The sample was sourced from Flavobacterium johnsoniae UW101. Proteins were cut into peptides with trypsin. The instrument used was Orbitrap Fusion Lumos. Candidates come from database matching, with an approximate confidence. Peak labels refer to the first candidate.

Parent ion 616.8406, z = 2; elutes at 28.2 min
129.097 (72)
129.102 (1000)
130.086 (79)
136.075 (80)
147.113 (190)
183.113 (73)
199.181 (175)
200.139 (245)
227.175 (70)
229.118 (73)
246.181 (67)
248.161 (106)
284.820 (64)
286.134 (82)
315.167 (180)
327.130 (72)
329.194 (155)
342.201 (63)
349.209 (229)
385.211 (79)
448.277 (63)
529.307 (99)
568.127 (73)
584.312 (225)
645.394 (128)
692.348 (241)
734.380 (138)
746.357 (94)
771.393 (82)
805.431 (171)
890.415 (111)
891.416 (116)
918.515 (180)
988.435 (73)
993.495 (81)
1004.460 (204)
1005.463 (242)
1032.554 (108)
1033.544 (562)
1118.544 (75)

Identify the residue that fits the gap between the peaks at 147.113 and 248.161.
The step is 101.048; threonine (T) has residue mass 101.048 and matches it.

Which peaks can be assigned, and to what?
147.113 -> y1; 248.161 -> y2; 349.209 -> y3; 448.277 -> y4; 692.348 -> y6; 805.431 -> y7; 918.515 -> y8; 1033.544 -> y9; 200.139 -> b2; 315.167 -> b3; 129.102 -> y1-H2O; 130.086 -> y1-NH3; 183.113 -> b2-NH3; 342.201 -> internal DLL

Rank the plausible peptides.
  AKDLLN(+0.98)EVTTK	good

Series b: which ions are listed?
b2 and b3.

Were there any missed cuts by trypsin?
The enzyme failed to cut after K2, giving a count of 1.

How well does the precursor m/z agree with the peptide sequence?
The mass error is +0.5 ppm, as the calculated m/z is 616.8403.

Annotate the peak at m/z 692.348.
The ion y6 gives the peak at m/z 692.348; it corresponds to the last 6 residues (NEVTTK), charge 1+.